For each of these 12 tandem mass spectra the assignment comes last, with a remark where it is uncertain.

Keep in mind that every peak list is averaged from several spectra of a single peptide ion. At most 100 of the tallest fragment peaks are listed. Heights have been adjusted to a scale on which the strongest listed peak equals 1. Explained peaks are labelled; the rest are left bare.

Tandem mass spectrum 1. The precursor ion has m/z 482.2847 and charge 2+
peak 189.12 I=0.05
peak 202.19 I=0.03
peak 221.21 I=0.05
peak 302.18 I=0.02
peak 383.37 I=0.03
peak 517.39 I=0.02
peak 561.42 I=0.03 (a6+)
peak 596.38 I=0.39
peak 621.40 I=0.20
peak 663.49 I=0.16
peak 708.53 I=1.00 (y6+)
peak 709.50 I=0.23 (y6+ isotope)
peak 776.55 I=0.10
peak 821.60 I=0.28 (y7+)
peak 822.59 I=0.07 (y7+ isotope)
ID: AALIGYISR - probable

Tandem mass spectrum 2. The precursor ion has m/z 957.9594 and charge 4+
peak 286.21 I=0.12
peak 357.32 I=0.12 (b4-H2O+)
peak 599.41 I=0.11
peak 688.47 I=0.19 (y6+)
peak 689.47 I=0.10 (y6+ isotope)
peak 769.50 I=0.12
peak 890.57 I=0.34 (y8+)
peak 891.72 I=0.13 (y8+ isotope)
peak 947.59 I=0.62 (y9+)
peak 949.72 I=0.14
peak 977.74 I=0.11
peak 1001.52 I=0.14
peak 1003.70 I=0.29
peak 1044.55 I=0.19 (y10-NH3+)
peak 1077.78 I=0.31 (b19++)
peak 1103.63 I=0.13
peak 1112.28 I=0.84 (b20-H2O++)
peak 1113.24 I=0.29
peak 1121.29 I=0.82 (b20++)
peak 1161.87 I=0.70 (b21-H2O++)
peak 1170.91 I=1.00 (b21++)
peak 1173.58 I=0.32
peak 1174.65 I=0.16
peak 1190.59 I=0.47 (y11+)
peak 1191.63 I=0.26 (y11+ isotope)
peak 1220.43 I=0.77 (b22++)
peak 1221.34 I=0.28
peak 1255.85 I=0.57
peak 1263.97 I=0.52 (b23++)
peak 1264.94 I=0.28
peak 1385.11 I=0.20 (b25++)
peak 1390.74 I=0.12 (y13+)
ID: AESSQETVINGFHRPEIEESVVSIENGDSINDAQK - probable

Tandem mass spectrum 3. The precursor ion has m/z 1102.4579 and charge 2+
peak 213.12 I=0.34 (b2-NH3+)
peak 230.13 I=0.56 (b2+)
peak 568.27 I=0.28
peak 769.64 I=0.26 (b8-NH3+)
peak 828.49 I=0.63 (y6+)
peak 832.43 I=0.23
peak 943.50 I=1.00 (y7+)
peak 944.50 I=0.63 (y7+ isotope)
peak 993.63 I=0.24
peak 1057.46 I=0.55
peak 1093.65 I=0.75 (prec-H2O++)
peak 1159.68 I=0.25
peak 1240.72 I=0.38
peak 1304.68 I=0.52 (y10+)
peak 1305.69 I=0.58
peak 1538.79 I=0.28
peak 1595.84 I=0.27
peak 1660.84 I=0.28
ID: DNNSNGPSNFTLDEEM[+15.9949]EFK - uncertain

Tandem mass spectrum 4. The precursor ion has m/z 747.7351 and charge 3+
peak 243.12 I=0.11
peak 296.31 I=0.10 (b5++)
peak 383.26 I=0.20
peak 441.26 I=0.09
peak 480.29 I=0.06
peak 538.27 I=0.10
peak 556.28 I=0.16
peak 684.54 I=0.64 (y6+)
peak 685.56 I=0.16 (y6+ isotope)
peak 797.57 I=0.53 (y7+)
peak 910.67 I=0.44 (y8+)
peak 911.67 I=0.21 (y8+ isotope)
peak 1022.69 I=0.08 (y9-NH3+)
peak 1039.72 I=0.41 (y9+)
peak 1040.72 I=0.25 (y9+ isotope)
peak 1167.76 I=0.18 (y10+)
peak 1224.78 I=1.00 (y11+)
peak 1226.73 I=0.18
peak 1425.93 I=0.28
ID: ENMESLISIGQELLNKPVAR - probable

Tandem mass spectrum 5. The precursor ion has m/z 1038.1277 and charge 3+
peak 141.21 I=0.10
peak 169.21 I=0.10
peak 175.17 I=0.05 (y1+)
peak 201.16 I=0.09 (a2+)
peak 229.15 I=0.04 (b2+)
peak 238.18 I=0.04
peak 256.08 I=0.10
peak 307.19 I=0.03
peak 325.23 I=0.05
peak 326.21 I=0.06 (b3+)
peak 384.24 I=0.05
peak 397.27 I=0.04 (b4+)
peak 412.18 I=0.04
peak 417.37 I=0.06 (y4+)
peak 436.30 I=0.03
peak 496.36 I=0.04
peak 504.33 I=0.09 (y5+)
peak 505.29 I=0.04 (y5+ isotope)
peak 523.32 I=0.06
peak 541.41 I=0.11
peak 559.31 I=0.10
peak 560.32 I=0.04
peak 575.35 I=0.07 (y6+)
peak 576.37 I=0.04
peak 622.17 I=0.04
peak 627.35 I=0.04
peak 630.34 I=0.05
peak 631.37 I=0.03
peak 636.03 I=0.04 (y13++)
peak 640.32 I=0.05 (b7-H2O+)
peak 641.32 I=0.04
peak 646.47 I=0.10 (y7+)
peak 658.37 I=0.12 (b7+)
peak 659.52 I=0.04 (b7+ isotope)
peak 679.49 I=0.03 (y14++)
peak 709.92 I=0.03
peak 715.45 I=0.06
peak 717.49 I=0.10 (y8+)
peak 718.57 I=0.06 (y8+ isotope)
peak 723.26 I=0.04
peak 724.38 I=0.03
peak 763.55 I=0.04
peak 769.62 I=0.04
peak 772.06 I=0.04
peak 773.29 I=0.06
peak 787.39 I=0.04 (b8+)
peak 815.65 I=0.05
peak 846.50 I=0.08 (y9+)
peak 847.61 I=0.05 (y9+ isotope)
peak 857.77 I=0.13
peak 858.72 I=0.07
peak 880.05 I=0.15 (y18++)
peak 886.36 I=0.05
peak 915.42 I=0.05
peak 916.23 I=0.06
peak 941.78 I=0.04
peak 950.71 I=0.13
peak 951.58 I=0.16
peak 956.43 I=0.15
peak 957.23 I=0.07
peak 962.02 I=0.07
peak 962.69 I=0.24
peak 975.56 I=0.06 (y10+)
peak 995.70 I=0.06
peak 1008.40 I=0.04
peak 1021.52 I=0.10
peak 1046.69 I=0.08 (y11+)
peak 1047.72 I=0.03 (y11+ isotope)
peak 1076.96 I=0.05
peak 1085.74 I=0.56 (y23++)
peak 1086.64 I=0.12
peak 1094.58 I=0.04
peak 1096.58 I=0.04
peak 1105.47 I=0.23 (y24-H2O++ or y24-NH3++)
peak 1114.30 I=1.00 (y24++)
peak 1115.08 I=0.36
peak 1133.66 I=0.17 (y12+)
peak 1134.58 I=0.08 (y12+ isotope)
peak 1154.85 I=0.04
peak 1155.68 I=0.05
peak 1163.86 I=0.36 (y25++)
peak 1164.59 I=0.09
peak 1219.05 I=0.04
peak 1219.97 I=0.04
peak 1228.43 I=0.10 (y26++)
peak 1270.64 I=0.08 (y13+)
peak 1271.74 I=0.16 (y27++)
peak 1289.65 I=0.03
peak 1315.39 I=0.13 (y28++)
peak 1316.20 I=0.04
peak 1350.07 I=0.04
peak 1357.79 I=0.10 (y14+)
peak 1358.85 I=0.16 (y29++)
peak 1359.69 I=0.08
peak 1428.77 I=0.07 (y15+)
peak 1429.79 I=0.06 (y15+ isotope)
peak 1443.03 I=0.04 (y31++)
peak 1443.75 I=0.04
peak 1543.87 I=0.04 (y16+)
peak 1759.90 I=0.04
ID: DLPASSSEVGPGDAASQDASHSAEEAAASANGR - secure

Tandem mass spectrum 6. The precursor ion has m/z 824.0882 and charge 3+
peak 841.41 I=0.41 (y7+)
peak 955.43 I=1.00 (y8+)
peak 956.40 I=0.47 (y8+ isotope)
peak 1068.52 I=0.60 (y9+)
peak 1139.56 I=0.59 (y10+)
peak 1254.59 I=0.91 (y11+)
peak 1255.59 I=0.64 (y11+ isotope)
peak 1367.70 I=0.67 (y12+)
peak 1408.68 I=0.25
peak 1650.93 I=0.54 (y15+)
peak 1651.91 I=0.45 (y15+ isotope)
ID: EYGEDLLPSVLDALNEIAFHPK - probable

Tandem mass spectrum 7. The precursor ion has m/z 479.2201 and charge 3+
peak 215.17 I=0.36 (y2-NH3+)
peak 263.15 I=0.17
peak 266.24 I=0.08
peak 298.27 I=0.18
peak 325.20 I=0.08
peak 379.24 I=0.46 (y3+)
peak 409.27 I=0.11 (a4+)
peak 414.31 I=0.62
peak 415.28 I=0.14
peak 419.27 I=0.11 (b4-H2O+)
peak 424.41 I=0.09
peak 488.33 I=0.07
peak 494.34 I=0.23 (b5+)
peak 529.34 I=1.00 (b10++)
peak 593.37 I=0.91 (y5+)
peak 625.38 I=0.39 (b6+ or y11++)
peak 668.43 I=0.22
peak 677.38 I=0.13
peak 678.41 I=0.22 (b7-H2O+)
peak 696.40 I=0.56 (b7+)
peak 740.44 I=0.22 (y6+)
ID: EGHIGMAFDVM[+15.9949]GR - probable

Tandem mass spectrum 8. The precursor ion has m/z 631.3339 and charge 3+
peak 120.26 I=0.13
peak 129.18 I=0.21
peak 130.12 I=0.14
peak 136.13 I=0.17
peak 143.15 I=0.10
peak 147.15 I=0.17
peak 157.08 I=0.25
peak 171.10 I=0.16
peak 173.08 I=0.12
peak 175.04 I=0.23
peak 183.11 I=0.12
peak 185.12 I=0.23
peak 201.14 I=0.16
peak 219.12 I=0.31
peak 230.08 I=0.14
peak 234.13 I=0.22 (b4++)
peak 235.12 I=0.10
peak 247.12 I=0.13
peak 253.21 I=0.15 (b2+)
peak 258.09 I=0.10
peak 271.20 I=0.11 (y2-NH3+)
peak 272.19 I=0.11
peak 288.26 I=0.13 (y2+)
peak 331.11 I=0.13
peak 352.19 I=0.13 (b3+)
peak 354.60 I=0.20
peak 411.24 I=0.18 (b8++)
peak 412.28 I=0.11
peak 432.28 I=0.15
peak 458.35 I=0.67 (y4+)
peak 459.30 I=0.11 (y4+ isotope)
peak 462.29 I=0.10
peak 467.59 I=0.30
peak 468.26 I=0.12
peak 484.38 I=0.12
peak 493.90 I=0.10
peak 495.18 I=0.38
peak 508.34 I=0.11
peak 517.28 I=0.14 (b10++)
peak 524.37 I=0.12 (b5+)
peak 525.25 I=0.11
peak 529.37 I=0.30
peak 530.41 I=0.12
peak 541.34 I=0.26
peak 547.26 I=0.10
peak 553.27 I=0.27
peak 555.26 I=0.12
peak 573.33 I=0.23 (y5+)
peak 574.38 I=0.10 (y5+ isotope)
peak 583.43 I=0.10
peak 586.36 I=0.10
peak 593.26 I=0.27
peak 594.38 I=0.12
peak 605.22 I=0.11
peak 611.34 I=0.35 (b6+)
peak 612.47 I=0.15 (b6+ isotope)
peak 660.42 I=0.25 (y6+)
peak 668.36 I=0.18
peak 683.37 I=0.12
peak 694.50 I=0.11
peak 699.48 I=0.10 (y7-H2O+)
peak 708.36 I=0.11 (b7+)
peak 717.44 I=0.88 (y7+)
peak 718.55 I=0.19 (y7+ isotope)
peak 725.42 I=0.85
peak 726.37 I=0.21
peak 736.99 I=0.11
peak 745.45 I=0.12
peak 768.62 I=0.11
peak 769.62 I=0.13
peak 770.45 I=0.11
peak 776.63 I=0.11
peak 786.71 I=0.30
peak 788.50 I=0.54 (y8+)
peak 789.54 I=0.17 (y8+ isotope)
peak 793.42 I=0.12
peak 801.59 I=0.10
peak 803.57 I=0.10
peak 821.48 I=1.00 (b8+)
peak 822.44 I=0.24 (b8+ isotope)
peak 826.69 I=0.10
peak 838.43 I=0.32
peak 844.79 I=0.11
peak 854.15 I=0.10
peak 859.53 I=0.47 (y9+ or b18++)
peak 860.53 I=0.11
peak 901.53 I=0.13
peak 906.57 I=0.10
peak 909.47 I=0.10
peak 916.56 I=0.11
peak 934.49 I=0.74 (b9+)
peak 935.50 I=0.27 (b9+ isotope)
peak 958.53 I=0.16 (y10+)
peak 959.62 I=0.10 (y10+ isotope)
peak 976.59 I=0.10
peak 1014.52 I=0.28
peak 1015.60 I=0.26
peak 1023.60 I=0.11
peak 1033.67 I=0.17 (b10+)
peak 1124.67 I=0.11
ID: DHVDGSPLLVAAGSN[+0.9840]GIIR - secure

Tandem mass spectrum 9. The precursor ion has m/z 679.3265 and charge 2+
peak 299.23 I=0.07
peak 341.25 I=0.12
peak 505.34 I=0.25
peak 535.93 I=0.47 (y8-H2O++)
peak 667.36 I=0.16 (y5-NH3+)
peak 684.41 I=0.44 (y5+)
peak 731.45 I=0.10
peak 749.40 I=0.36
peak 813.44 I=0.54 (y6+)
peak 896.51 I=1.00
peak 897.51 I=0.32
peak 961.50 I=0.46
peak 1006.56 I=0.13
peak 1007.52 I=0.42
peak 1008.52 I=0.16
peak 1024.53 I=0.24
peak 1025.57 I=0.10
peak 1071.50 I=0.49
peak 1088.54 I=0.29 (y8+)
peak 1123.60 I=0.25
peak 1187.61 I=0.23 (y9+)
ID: AVVQFEDFQM[+15.9949]K - probable

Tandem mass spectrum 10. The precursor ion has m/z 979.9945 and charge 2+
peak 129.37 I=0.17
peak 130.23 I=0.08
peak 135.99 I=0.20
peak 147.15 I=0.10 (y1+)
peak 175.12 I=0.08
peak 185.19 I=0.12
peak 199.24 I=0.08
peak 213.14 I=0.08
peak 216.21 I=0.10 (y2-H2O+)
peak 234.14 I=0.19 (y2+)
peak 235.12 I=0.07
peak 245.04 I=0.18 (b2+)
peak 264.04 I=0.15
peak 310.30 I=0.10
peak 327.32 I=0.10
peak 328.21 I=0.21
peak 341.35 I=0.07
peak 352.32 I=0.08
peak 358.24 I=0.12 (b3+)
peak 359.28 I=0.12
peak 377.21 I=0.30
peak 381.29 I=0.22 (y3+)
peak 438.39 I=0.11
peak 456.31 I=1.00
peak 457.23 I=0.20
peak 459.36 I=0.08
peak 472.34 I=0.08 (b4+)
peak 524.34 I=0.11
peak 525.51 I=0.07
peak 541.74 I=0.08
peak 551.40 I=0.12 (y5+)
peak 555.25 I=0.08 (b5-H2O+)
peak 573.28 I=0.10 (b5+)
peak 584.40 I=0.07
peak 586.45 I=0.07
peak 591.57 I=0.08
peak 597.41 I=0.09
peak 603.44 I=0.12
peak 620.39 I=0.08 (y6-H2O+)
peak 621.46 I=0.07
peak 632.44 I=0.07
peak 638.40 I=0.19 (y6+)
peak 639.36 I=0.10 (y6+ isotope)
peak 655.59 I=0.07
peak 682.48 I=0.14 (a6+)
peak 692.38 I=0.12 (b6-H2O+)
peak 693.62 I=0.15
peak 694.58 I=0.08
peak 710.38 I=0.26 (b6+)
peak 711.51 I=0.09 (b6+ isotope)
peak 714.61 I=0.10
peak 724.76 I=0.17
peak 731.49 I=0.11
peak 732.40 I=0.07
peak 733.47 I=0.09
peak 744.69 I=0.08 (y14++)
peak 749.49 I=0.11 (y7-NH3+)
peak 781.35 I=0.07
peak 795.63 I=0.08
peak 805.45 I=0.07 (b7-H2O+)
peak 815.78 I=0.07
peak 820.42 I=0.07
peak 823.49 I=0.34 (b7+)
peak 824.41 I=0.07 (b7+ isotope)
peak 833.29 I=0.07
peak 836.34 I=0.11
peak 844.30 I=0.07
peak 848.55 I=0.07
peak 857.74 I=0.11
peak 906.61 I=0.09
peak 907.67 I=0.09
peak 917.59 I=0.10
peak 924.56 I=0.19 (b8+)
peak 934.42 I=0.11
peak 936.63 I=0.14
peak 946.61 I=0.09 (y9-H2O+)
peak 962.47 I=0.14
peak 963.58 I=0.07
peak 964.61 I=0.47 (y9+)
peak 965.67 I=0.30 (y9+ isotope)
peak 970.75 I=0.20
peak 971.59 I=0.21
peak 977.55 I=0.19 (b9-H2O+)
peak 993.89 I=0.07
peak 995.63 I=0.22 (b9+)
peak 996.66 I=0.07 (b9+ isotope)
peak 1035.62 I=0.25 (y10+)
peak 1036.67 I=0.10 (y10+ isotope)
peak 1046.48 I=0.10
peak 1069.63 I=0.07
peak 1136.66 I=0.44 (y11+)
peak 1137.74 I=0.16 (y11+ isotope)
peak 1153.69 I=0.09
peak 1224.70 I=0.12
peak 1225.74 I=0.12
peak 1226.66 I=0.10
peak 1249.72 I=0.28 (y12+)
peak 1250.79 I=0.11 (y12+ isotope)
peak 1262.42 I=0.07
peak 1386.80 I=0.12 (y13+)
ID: DEINTHLTAPTQSGLFSK - secure

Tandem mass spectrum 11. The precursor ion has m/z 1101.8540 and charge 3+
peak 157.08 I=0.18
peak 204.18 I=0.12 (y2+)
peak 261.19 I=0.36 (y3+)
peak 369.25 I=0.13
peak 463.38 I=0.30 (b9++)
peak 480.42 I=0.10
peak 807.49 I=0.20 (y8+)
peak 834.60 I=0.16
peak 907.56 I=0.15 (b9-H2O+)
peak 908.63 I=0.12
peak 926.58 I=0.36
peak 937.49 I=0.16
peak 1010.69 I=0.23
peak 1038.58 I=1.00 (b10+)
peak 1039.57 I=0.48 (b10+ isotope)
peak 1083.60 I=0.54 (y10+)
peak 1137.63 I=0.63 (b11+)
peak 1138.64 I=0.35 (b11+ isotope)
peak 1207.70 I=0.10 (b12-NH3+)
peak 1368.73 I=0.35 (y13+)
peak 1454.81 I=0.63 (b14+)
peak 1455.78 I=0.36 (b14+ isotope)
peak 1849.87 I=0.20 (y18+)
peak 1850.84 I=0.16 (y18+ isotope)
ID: FANHGEPTAIVSTEPSPSLGDLFEQDM[+15.9949]GVGGK - probable

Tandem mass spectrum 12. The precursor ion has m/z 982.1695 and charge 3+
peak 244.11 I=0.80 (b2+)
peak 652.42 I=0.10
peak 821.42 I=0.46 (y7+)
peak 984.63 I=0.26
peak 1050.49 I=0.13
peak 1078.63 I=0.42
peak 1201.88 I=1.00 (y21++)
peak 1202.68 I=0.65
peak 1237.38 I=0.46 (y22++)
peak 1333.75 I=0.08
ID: ENIDAFTSTPRPLPQEVLDGIEDLFK - uncertain

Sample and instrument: This one is from Zea mays. MS2 fragmentation method: HCD. Fragment masses are of low resolution, good to about 0.5 m/z.